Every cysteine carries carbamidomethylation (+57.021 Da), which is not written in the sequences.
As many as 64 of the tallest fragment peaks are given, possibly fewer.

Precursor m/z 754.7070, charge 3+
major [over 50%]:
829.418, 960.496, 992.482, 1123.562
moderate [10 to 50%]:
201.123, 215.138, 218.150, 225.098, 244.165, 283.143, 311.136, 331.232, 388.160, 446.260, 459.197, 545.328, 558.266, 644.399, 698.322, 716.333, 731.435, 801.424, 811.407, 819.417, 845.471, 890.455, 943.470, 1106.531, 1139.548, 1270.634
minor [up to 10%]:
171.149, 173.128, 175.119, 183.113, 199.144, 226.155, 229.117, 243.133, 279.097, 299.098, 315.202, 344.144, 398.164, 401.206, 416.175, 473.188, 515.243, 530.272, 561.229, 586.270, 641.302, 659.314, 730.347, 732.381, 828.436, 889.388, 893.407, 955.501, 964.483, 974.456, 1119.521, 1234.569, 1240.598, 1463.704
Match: SHYAVTGLYFYDNSVVDIAK
Confidence: confident, 99%
Other contenders: n/a
Mods: none
Monoisotopic mass: 2261.1004 Da
Intensity explained: 79%
From protein: Glucose-1-phosphate thymidylyltransferase (rmlA, P95778)
Residues: 166-185
Protein's organism: Streptococcus mutans
Precursor neutral mass: 2261.099 Da
Residues the ladder does not order: S1-H2, A19-K20
Assigned peaks:
218.15 → y2
331.23 → y3
446.26 → y4
545.33 → y5
644.40 → y6
731.44 → y7
845.47 → y8
960.50 → y9
1123.56 → y10
1270.63 → y11
225.10 → b2
388.16 → b3
459.20 → b4
558.27 → b5
659.31 → b6
716.33 → b7
829.42 → b8
992.48 → b9
1139.55 → b10
201.12 → y2-NH3
828.44 → y8-NH3
943.47 → y9-NH3
1106.53 → y10-NH3
641.30 → b6-H2O
698.32 → b7-H2O
811.41 → b8-H2O
530.27 → a5
801.42 → a8
964.48 → a9
171.15 → VV-CO internal
199.14 → VV internal
229.12 → DI internal
279.10 → YD internal
283.14 → YF-CO internal
311.14 → YF internal
416.18 → DNSV internal

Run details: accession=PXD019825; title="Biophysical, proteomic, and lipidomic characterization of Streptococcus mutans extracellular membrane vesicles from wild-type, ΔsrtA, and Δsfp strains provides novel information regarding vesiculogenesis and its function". Organism of origin: Streptococcus mutans serotype C. Bligh and Dyer protein extraction, trypsin/Lys-C digestion, nanoLC on C18 with a 260 min gradient, Q Exactive HF Orbitrap, label-free, data-dependent acquisition. Experimental condition: material: cytoplasmic membrane; medium: Terleckyj defined medium; genotype: srtA deletion. Digested with trypsin. Spectrometer: Q Exactive HF.